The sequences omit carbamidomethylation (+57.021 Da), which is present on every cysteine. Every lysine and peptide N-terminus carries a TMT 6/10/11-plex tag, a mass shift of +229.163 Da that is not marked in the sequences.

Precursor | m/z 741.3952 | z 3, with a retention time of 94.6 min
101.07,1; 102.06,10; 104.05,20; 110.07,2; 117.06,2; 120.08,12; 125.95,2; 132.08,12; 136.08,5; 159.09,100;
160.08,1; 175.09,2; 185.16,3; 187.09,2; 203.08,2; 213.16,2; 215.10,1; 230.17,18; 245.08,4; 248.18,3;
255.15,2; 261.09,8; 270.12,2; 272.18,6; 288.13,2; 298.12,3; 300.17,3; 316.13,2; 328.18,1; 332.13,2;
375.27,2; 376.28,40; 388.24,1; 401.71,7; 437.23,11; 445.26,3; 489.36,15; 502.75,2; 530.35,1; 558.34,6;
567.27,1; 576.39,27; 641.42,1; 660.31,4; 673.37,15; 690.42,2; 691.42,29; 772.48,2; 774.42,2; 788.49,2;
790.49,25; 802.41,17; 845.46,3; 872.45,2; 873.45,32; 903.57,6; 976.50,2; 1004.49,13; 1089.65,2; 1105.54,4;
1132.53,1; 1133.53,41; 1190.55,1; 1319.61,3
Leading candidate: GTGLDEAMEWLVDSLK
How sure: 0.99
Alternatives: none
Modifications: only the fixed ones; Matched intensity: 85%; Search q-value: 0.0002; From protein: ADP-ribosylation factor-like protein 1 (ARL1, I3JUC4); Organism: Oreochromis niloticus; Order taken from the database: G1-T2
Annotated peaks: 102.06 is immonium E | 104.05 is immonium M | 159.09 is immonium W | 175.09 is internal AM-CO | 185.16 is internal LV-CO | 203.08 is internal AM | 213.16 is internal LV | 215.10 is internal VD | 230.17 is tag ion | 245.08 is internal DE | 261.09 is internal ME | 272.18 is internal WL-CO | 288.13 is internal EW-CO | 298.12 is internal EW-H2O | 300.17 is internal WL | 316.13 is internal EW | 328.18 is internal LVD | 332.13 is internal EAM | 376.28 is y1 | 388.24 is b2 | 445.26 is b3 | 489.36 is y2 | 530.35 is a4 | 558.34 is b4 | 576.39 is y3 | 673.37 is b5 | 691.42 is y4 | 772.48 is y5-H2O | 774.42 is a6 | 790.49 is y5 | 802.41 is b6 | 845.46 is a7 | 873.45 is b7 | 903.57 is y6 | 976.50 is a8 | 1004.49 is b8 | 1089.65 is y7 | 1105.54 is a9 | 1133.53 is b9 | 1319.61 is b10

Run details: This one is from Oreochromis niloticus niloticus. Nile tilapia were infected with a virulent Streptococcus agalactiae strain (HN016) or its attenuated passage-derived strain (YM001), alongside uninfected controls, to study how the pathogen causes acute meningitis. Host tissues were analysed by TMT-labelled quantitative proteomics with high-pH peptide fractionation. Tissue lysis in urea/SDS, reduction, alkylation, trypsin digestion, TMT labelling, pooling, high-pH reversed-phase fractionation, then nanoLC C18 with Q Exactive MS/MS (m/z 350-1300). Sample conditions: fraction: 10. Digestion of the proteins employed trypsin. Fragment spectra were generated by HCD and measured on Q Exactive.